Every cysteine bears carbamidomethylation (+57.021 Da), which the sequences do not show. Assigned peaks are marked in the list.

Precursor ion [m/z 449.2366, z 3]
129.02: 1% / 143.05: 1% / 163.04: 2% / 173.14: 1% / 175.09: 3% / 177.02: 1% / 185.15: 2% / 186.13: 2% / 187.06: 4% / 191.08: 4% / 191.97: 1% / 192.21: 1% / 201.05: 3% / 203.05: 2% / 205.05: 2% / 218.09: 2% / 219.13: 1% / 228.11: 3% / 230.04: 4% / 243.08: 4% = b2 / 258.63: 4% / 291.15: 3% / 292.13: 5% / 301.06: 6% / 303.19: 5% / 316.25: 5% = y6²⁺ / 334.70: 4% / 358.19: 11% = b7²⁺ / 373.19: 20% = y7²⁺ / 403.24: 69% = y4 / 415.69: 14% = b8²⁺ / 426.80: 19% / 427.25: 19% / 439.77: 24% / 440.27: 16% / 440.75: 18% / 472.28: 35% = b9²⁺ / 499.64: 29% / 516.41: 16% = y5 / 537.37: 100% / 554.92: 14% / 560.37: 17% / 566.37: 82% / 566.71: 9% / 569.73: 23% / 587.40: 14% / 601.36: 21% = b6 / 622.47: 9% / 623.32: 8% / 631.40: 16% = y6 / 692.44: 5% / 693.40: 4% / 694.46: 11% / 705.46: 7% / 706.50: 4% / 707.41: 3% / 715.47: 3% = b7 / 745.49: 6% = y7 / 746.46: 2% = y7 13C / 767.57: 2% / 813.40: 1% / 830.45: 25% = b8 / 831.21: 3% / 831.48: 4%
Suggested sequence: LESASLNDLGQAK 0.99
Modifications: none
Theoretical neutral mass: 1344.6885 Da
Precursor error: -0.4 ppm
Backbone bonds with an ion: 5 of 12
Source protein: Chaperonin GroEL (groEL, A0A1E7YW66)
Protein positions: 309-321
Taxon: Acidithiobacillus caldus
Observed mass: 1344.688 Da
Residues whose order the peaks leave open: L1-E2, S3-L6, G10-K13

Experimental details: Source organism: Acidithiobacillus caldus. Part of a biomining project studying planktonic and mineral-attached (biofilm) cells of acidophilic bacteria during chalcopyrite bioleaching, alone or in combinations and inoculation orders. This dataset holds proteomes of planktonic Acidithiobacillus caldus cells. Experimental condition: material: planktonic cells. Protease for the digest: trypsin. Analysis was carried out on LTQ Orbitrap Elite. MS2 resolution: low (0.5 m/z tolerance).